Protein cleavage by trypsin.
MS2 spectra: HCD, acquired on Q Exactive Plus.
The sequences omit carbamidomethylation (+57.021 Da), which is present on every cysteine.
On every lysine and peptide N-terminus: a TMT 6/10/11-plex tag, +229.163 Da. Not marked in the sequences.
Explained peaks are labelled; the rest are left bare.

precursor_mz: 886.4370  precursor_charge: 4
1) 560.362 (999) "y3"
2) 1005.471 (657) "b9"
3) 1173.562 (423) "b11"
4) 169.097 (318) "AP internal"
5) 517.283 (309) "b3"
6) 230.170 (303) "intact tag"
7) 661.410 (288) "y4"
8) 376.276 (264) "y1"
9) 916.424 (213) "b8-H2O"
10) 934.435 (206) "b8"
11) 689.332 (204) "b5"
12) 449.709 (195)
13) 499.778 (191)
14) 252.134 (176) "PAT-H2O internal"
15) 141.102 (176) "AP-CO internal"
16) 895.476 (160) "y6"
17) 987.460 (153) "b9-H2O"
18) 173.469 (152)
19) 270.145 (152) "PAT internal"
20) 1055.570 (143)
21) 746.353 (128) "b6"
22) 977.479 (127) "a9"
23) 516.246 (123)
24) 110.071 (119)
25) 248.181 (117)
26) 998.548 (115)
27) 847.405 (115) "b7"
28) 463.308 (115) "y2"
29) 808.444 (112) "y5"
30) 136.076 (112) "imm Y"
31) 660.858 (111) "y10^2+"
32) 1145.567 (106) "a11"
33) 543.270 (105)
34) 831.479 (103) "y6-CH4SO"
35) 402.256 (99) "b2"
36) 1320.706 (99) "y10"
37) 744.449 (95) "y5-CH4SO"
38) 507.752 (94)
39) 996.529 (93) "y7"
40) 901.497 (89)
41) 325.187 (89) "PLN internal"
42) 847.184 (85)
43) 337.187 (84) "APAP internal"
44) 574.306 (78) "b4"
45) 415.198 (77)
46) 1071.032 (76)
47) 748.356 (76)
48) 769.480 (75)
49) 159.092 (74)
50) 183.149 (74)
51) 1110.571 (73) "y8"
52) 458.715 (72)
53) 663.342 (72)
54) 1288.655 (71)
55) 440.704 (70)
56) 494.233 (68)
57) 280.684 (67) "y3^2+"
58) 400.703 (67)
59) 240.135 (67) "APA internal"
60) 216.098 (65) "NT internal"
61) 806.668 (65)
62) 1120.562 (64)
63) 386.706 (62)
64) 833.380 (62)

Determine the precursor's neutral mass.
In daltons, 3541.719, from (m/z − 1.00728) × 4.

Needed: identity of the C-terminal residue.
Lysine, i.e. K.

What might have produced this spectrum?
{"TAN(deam)GN(deam)GTSAPAPATYTVDSNTPLNTSM(ox)TPSK": "98%"}

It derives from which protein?
Arginase (CTHT_0049080, G0SB67, Chaetomium thermophilum), residues 21 to 51.

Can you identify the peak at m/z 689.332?
It is b5 at m/z 689.332: the first 5 residues (TANGN), charge 1+.

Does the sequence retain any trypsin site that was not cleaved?
No missed cleavages.

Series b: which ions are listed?
b2, b3, b4, b5, b6, b7, b8, b9 and b11.